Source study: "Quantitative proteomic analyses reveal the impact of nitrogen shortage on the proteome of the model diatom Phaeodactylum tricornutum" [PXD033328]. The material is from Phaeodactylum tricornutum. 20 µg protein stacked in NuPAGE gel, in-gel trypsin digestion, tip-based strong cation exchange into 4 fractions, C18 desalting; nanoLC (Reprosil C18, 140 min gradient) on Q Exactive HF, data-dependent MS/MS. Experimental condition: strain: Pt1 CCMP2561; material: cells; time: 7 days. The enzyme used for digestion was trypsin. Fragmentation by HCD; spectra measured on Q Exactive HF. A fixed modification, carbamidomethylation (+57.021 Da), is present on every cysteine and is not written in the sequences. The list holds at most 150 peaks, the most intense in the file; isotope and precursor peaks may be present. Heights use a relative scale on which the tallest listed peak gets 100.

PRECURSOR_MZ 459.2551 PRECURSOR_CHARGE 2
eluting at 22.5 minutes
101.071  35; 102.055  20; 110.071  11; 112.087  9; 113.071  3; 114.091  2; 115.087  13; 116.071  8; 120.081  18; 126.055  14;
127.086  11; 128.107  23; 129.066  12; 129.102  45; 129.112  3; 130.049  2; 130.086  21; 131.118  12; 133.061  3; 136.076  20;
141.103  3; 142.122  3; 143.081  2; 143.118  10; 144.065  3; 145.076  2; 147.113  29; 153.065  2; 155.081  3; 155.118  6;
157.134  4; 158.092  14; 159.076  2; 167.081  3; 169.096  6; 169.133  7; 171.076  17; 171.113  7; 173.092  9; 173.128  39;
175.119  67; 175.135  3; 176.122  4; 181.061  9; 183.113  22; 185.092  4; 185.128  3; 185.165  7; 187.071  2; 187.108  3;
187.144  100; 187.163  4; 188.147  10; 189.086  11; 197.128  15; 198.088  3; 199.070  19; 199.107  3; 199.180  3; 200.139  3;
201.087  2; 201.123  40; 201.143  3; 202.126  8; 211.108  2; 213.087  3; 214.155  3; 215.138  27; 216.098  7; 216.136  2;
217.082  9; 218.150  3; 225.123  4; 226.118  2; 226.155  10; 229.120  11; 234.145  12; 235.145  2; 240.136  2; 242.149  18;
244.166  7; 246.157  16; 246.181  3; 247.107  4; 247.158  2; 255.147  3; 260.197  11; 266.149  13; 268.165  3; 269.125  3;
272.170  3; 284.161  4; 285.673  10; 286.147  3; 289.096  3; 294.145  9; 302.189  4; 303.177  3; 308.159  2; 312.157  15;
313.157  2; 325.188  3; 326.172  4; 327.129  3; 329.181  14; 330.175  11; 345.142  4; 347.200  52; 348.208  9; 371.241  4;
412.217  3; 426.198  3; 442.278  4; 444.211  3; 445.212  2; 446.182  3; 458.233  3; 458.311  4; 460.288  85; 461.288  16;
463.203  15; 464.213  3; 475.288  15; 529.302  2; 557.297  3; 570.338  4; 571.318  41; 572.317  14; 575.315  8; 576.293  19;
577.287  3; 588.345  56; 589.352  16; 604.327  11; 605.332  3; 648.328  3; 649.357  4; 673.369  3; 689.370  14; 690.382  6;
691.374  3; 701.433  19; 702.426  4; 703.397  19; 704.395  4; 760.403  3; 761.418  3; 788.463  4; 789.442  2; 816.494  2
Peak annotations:
101.071  Imm-Q
102.055  a1
112.087  Imm-R-NH3
129.112  Imm-R
158.092  y1-NH3
175.119  y1
176.122  y1 13C
189.086  a2
199.070  b2-H2O
217.082  b2
246.157  y2
247.158  y2 13C
285.673  y5-H2O++
312.157  b3-H2O
313.157  b3-H2O 13C
329.181  SLQ internal
330.175  y3-NH3
347.200  y3
442.278  y4-H2O
570.338  y5-H2O
588.345  y5
589.352  y5 13C
701.433  y6
788.463  y7
Peptide matches:
1. ESLQITAR [0.99]
Modified residues: none
Theoretical neutral mass: 916.4978 Da
Intensity explained: 26%
Backbone bonds with an ion: 6 of 7